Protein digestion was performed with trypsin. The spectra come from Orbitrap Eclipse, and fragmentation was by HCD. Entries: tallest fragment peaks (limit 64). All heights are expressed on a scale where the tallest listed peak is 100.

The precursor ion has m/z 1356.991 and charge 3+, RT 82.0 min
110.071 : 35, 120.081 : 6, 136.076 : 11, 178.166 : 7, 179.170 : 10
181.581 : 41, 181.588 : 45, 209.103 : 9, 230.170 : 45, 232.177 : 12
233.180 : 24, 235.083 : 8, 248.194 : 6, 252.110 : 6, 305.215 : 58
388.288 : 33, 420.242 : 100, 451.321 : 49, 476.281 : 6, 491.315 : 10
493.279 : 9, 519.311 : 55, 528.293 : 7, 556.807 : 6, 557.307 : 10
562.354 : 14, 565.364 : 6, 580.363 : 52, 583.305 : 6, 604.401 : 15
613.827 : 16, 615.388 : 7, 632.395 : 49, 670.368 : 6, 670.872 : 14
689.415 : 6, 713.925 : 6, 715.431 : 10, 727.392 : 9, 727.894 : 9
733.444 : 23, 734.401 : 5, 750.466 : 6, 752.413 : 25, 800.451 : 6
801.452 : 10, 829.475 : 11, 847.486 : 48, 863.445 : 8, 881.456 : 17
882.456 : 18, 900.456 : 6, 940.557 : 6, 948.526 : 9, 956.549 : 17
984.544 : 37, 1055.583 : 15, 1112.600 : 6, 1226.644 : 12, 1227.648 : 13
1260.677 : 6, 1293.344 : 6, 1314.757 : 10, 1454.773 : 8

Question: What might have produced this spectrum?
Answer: (tmtpro)-DVITNHAGNINVNS(ph)ENGS(ph)NVEIK(tmtpro)EGDEK(tmtpro) (prob. 99%)

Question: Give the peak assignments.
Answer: imm H (110.071); int. HA (209.103); int. NH (252.110); whole tag (305.215); b1 (420.242); y1 (451.321); a2 (491.315); b2 (519.311); b7++ (528.293); b8++ (556.807); y2-H2O (562.354); y2 (580.363); a3 (604.401); b9++ (613.827); b3 (632.395); b10++ (670.368); y7++ (713.925); b4-H2O (715.431); b11++ (727.392); b11++ isotope (727.894); b4 (733.444); y4-H2O (734.401); y4 (752.413); b5-H2O (829.475); b5 (847.486); y5-H2O (863.445); y5 (881.456); y5 isotope (882.456); a6 (956.549); b6 (984.544); b7 (1055.583); b8 (1112.600); b9 (1226.644); b9 isotope (1227.648)